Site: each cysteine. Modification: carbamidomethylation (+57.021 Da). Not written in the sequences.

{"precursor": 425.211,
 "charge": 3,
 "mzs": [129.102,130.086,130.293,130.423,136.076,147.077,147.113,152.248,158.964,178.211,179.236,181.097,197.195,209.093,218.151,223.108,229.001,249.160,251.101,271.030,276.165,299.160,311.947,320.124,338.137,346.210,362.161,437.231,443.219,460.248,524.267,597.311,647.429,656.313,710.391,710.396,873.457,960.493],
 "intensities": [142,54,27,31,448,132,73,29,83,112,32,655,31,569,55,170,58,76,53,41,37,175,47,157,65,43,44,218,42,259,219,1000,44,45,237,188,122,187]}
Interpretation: EPSSYIHNQAK [99%]
Modified residues: none | Elemental formula: C55H84N16O19 | Monoisotopic mass: 1272.6099 Da | Measured neutral mass: 1272.611 Da
Fragment annotation:
129.102	y1-H2O
130.086	y1-NH3
136.076	imm. Y
147.113	y1
209.093	b2-H2O
218.151	y2
223.108	int SY-CO
251.101	int SY
299.160	y5++
320.124	int SSY-H2O
338.137	int SSY
346.210	y3
437.231	y7++
443.219	y4-NH3
460.248	y4
524.267	y9++
597.311	y5
710.396	y6
873.457	y7
960.493	y8

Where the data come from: Species in the dataset: Spodoptera frugiperda and Trichoplusia ni. Recorded for this sample: strain: High Five; material: cells; extract: tryptic peptides, high pH reversed-phase prefractionated; method: MaxQuant Andromeda peak list, HCD FTMS. Protease: trypsin. Fragments with a clear isotope pattern were recalculated as singly charged ions.